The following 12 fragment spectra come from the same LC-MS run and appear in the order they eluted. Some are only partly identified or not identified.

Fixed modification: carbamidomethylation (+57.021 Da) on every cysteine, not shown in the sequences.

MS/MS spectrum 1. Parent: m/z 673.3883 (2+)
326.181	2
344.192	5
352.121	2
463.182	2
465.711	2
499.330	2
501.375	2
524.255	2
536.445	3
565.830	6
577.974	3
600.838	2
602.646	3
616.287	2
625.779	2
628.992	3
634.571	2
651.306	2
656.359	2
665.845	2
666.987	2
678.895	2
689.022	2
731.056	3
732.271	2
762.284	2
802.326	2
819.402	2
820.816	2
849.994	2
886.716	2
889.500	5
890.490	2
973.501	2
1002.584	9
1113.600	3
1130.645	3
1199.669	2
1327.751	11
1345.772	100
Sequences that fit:
1) SKQLSEGDKILK (firm)
Precursor mass error: +0.6 ppm; Bond coverage: 6 of 11
Annotated peaks:
326.181	2 "b3-H2O"
344.192	5 "b3"
352.121	2 "?"
463.182	2 "?"
465.711	2 "?"
499.330	2 "?"
501.375	2 "y4"
524.255	2 "?"
536.445	3 "?"
565.830	6 "y10++"
577.974	3 "?"
600.838	2 "?"
602.646	3 "?"
616.287	2 "?"
625.779	2 "?"
628.992	3 "?"
634.571	2 "?"
651.306	2 "?"
656.359	2 "?"
665.845	2 "?"
666.987	2 "?"
678.895	2 "?"
689.022	2 "?"
731.056	3 "?"
732.271	2 "?"
762.284	2 "?"
802.326	2 "?"
819.402	2 "?"
820.816	2 "?"
849.994	2 "?"
886.716	2 "?"
889.500	5 "y8"
890.490	2 "?"
973.501	2 "b9"
1002.584	9 "y9"
1113.600	3 "y10-NH3"
1130.645	3 "y10"
1199.669	2 "b11"
1327.751	11 "?"
1345.772	100 "parent"

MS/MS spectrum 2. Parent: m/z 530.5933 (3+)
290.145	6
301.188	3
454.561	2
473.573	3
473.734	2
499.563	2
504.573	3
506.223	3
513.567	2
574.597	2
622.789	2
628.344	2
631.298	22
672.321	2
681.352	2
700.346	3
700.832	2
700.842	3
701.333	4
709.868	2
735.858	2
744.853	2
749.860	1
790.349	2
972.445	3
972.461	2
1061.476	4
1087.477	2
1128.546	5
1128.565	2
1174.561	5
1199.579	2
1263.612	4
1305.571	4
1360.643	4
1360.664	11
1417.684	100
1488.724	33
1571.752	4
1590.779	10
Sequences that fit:
1) TAGVSIDRHFTDDR (firm)
Precursor mass error: -0.8 ppm; Bond coverage: 10 of 13
Annotated peaks:
290.145	6 "y2"
301.188	3 "?"
454.561	2 "?"
473.573	3 "?"
473.734	2 "y7++"
499.563	2 "?"
504.573	3 "?"
506.223	3 "y4"
513.567	2 "?"
574.597	2 "?"
622.789	2 "y10-NH3++"
628.344	2 "?"
631.298	22 "y10++"
672.321	2 "y11-NH3++"
681.352	2 "?"
700.346	3 "y12-H2O++"
700.832	2 "y12-NH3++"
700.842	3 "y12-H2O++ isotope"
701.333	4 "?"
709.868	2 "?"
735.858	2 "y13-H2O++"
744.853	2 "?"
749.860	1 "?"
790.349	2 "y6"
972.445	3 "?"
972.461	2 "?"
1061.476	4 "y8"
1087.477	2 "?"
1128.546	5 "?"
1128.565	2 "?"
1174.561	5 "y9"
1199.579	2 "?"
1263.612	4 "?"
1305.571	4 "?"
1360.643	4 "?"
1360.664	11 "y11"
1417.684	100 "y12"
1488.724	33 "y13"
1571.752	4 "?"
1590.779	10 "?"

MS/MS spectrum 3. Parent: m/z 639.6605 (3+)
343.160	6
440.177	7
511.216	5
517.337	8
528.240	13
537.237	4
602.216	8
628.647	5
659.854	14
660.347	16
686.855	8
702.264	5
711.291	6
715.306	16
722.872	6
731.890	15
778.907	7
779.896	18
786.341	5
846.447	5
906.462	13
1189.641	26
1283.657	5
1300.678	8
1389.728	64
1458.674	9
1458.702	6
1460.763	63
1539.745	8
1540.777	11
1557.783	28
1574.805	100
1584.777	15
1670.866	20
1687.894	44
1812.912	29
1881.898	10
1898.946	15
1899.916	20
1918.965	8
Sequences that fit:
1) DNLNAAEDNSDLKKLEK (good)
Precursor mass error: +5.7 ppm; Bond coverage: 7 of 16
Annotated peaks:
343.160	6 "b3"
440.177	7 "b4-NH3"
511.216	5 "b5-NH3"
517.337	8 "y4"
528.240	13 "b5"
537.237	4 "?"
602.216	8 "?"
628.647	5 "?"
659.854	14 "y11++"
660.347	16 "?"
686.855	8 "y12-NH3++"
702.264	5 "?"
711.291	6 "b7-NH3"
715.306	16 "?"
722.872	6 "?"
731.890	15 "?"
778.907	7 "y14-H2O++"
779.896	18 "?"
786.341	5 "?"
846.447	5 "?"
906.462	13 "?"
1189.641	26 "y10"
1283.657	5 "?"
1300.678	8 "y11-H2O"
1389.728	64 "y12"
1458.674	9 "?"
1458.702	6 "?"
1460.763	63 "y13"
1539.745	8 "?"
1540.777	11 "?"
1557.783	28 "y14-NH3"
1574.805	100 "y14"
1584.777	15 "?"
1670.866	20 "y15-NH3"
1687.894	44 "y15"
1812.912	29 "?"
1881.898	10 "?"
1898.946	15 "?"
1899.916	20 "?"
1918.965	8 "?"

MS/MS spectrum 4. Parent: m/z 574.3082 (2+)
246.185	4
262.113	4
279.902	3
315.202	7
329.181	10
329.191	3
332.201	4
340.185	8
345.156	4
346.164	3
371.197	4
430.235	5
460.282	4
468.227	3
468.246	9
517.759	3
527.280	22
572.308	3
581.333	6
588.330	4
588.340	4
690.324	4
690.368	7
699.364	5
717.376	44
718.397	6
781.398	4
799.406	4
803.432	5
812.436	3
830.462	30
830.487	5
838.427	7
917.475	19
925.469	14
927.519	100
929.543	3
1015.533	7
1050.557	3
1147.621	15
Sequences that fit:
1) GYPIEQIAEK (firm)
Precursor mass error: +8.5 ppm; Bond coverage: 5 of 9
Annotated peaks:
246.185	4 "?"
262.113	4 "?"
279.902	3 "?"
315.202	7 "?"
329.181	10 "y3-H2O"
329.191	3 "?"
332.201	4 "?"
340.185	8 "int. PIE"
345.156	4 "?"
346.164	3 "?"
371.197	4 "?"
430.235	5 "?"
460.282	4 "y4"
468.227	3 "?"
468.246	9 "int. PIEQ"
517.759	3 "?"
527.280	22 "?"
572.308	3 "?"
581.333	6 "int. PIEQI"
588.330	4 "y5"
588.340	4 "?"
690.324	4 "?"
690.368	7 "?"
699.364	5 "y6-H2O"
717.376	44 "y6"
718.397	6 "?"
781.398	4 "?"
799.406	4 "?"
803.432	5 "?"
812.436	3 "y7-H2O"
830.462	30 "y7"
830.487	5 "?"
838.427	7 "?"
917.475	19 "?"
925.469	14 "?"
927.519	100 "y8"
929.543	3 "?"
1015.533	7 "?"
1050.557	3 "?"
1147.621	15 "?"

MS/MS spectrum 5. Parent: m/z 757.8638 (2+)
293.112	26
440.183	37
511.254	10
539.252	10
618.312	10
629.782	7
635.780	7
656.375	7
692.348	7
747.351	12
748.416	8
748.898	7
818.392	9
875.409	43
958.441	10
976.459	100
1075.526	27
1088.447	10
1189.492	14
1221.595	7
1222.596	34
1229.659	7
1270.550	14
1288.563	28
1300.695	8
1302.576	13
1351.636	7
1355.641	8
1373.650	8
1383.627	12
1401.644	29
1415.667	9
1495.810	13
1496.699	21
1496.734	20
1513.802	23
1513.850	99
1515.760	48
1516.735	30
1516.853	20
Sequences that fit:
1) YEFVTGSQNDQVK (firm)
Precursor mass error: +5.4 ppm; Bond coverage: 6 of 12
Annotated peaks:
293.112	26 "b2"
440.183	37 "?"
511.254	10 "?"
539.252	10 "?"
618.312	10 "?"
629.782	7 "?"
635.780	7 "?"
656.375	7 "?"
692.348	7 "?"
747.351	12 "?"
748.416	8 "?"
748.898	7 "?"
818.392	9 "y7"
875.409	43 "y8"
958.441	10 "y9-H2O"
976.459	100 "y9"
1075.526	27 "y10"
1088.447	10 "?"
1189.492	14 "?"
1221.595	7 "?"
1222.596	34 "y11"
1229.659	7 "?"
1270.550	14 "?"
1288.563	28 "?"
1300.695	8 "?"
1302.576	13 "?"
1351.636	7 "y12"
1355.641	8 "?"
1373.650	8 "?"
1383.627	12 "?"
1401.644	29 "?"
1415.667	9 "?"
1495.810	13 "?"
1496.699	21 "?"
1496.734	20 "?"
1513.802	23 "?"
1513.850	99 "?"
1515.760	48 "?"
1516.735	30 "?"
1516.853	20 "?"

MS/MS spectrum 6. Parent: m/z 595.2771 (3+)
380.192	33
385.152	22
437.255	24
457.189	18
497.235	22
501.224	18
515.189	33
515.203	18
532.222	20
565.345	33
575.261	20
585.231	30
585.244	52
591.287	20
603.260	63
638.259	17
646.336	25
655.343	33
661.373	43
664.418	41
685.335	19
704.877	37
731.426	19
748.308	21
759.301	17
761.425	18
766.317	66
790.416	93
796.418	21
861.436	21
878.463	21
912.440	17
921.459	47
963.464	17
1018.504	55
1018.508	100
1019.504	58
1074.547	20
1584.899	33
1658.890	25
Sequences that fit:
1) QSCVGAYPMECLQIK (good)
Precursor mass error: -0.5 ppm; Bond coverage: 6 of 14
Annotated peaks:
380.192	33 "?"
385.152	22 "?"
437.255	24 "?"
457.189	18 "b4-H2O"
497.235	22 "?"
501.224	18 "?"
515.189	33 "b5-NH3"
515.203	18 "?"
532.222	20 "b5"
565.345	33 "?"
575.261	20 "a6"
585.231	30 "?"
585.244	52 "b6-H2O"
591.287	20 "y9++"
603.260	63 "b6"
638.259	17 "?"
646.336	25 "?"
655.343	33 "?"
661.373	43 "y5"
664.418	41 "?"
685.335	19 "?"
704.877	37 "?"
731.426	19 "?"
748.308	21 "b7-H2O"
759.301	17 "?"
761.425	18 "?"
766.317	66 "b7"
790.416	93 "y6"
796.418	21 "?"
861.436	21 "?"
878.463	21 "?"
912.440	17 "?"
921.459	47 "y7"
963.464	17 "?"
1018.504	55 "?"
1018.508	100 "y8"
1019.504	58 "y8 isotope"
1074.547	20 "?"
1584.899	33 "?"
1658.890	25 "?"

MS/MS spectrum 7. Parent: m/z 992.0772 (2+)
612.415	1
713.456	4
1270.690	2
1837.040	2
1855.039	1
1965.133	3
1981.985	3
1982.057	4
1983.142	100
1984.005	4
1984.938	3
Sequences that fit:
1) KKIELTPEINVDEILTK (good)
Precursor mass error: +5.0 ppm; Bond coverage: 4 of 16
Annotated peaks:
612.415	1 "b5"
713.456	4 "b6"
1270.690	2 "y11"
1837.040	2 "b16"
1855.039	1 "y16"
1965.133	3 "?"
1981.985	3 "?"
1982.057	4 "?"
1983.142	100 "parent"
1984.005	4 "?"
1984.938	3 "?"

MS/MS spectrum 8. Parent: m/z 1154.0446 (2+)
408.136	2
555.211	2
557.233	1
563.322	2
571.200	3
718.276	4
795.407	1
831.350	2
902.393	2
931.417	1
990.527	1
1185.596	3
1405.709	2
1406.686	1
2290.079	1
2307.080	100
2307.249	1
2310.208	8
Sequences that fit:
1) YDEYFLAGYSQGAHAAMATLK (good)
Precursor mass error: +3.0 ppm; Bond coverage: 7 of 20
Annotated peaks:
408.136	2 "b3"
555.211	2 "?"
557.233	1 "?"
563.322	2 "y5"
571.200	3 "b4"
718.276	4 "b5"
795.407	1 "y16++"
831.350	2 "b6"
902.393	2 "b7"
931.417	1 "?"
990.527	1 "?"
1185.596	3 "y12"
1405.709	2 "y14"
1406.686	1 "?"
2290.079	1 "?"
2307.080	100 "parent"
2307.249	1 "?"
2310.208	8 "?"

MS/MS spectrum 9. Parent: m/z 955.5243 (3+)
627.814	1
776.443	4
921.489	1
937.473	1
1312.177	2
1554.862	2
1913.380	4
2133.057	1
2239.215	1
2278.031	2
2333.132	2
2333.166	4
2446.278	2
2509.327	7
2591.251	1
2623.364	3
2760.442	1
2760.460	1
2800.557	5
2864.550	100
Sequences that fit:
1) IKNPSSVLNLEDLKPGVYLLEFTM[Oxidation]K (tentative)
Annotated peaks:
627.814	1 "?"
776.443	4 "b14++"
921.489	1 "?"
937.473	1 "?"
1312.177	2 "y23++"
1554.862	2 "y13"
1913.380	4 "?"
2133.057	1 "?"
2239.215	1 "?"
2278.031	2 "?"
2333.132	2 "?"
2333.166	4 "?"
2446.278	2 "?"
2509.327	7 "y22"
2591.251	1 "?"
2623.364	3 "y23"
2760.442	1 "?"
2760.460	1 "?"
2800.557	5 "?"
2864.550	100 "parent"

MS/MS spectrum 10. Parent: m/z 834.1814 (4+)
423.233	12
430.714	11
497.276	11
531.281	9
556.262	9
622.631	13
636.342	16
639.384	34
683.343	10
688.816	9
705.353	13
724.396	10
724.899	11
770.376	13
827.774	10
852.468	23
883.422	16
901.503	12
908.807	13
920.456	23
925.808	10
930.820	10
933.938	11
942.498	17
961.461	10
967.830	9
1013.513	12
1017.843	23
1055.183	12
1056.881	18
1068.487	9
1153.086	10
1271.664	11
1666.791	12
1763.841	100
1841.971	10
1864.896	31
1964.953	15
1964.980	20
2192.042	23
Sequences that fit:
1) AVIM[Oxidation]EPIMKLEVVTPEEYMGDIVGDLNRR (tentative)
2) AVIMEPIM[Oxidation]KLEVVTPEEYMGDIVGDLNRR (tentative)
Annotated peaks (first sequence):
423.233	12 "?"
430.714	11 "?"
497.276	11 "?"
531.281	9 "?"
556.262	9 "y14+++"
622.631	13 "?"
636.342	16 "b11++"
639.384	34 "?"
683.343	10 "?"
688.816	9 "?"
705.353	13 "?"
724.396	10 "?"
724.899	11 "?"
770.376	13 "?"
827.774	10 "?"
852.468	23 "?"
883.422	16 "?"
901.503	12 "?"
908.807	13 "?"
920.456	23 "?"
925.808	10 "?"
930.820	10 "?"
933.938	11 "?"
942.498	17 "?"
961.461	10 "?"
967.830	9 "?"
1013.513	12 "?"
1017.843	23 "?"
1055.183	12 "y27+++"
1056.881	18 "?"
1068.487	9 "?"
1153.086	10 "y20++"
1271.664	11 "b11"
1666.791	12 "y14"
1763.841	100 "y15"
1841.971	10 "?"
1864.896	31 "y16"
1964.953	15 "?"
1964.980	20 "?"
2192.042	23 "y19"

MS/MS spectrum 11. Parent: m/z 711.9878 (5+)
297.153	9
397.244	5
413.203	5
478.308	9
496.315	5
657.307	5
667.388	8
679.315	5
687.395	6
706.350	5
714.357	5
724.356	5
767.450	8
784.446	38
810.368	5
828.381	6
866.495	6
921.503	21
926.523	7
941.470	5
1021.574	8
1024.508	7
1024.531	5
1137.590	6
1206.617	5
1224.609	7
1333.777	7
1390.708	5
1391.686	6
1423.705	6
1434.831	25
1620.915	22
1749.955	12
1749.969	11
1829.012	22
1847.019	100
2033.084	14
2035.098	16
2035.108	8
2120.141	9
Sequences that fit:
1) ISVPVPNNTTSVNLSWPESVTSLIVHPHVYLR (good)
Precursor mass error: +4.0 ppm; Bond coverage: 13 of 31
Annotated peaks:
297.153	9 "?"
397.244	5 "b4"
413.203	5 "int. PESV"
478.308	9 "b5-H2O"
496.315	5 "b5"
657.307	5 "?"
667.388	8 "y11++"
679.315	5 "?"
687.395	6 "y5"
706.350	5 "?"
714.357	5 "?"
724.356	5 "?"
767.450	8 "y13++"
784.446	38 "y6"
810.368	5 "?"
828.381	6 "?"
866.495	6 "?"
921.503	21 "y7"
926.523	7 "?"
941.470	5 "?"
1021.574	8 "?"
1024.508	7 "?"
1024.531	5 "?"
1137.590	6 "?"
1206.617	5 "?"
1224.609	7 "?"
1333.777	7 "y11"
1390.708	5 "?"
1391.686	6 "?"
1423.705	6 "?"
1434.831	25 "y12"
1620.915	22 "y14"
1749.955	12 "?"
1749.969	11 "y15"
1829.012	22 "y16-H2O"
1847.019	100 "y16"
2033.084	14 "y17"
2035.098	16 "?"
2035.108	8 "?"
2120.141	9 "y18"

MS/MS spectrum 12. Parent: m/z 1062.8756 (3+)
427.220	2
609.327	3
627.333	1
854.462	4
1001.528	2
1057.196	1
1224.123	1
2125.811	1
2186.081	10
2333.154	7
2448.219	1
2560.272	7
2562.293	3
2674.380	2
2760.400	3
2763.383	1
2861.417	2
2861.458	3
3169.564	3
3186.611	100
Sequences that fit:
1) DPITSINLFPNPVIDILHVTNMTSEDYK (tentative)
Annotated peaks:
427.220	2 "b4"
609.327	3 "b6-H2O"
627.333	1 "b6"
854.462	4 "b8"
1001.528	2 "b9"
1057.196	1 "parent-NH3+++"
1224.123	1 "?"
2125.811	1 "?"
2186.081	10 "y19"
2333.154	7 "y20"
2448.219	1 "?"
2560.272	7 "y22"
2562.293	3 "?"
2674.380	2 "?"
2760.400	3 "y24"
2763.383	1 "?"
2861.417	2 "?"
2861.458	3 "y25"
3169.564	3 "?"
3186.611	100 "parent"

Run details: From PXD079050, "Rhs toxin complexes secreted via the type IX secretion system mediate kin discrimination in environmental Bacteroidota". In terms of species, the sample is from Chryseobacterium nematophagum. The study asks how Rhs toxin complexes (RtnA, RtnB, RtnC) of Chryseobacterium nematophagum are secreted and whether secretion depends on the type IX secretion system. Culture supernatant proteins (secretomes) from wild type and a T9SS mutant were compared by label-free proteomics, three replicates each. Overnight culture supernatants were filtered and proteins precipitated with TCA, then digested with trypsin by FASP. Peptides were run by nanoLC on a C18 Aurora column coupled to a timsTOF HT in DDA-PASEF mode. Recorded for this sample: material: culture supernatant (secreted proteins); genotype: wild type; time: overnight culture; extract: TCA precipitation. Protease used: trypsin. The measurements were made on timsTOF HT.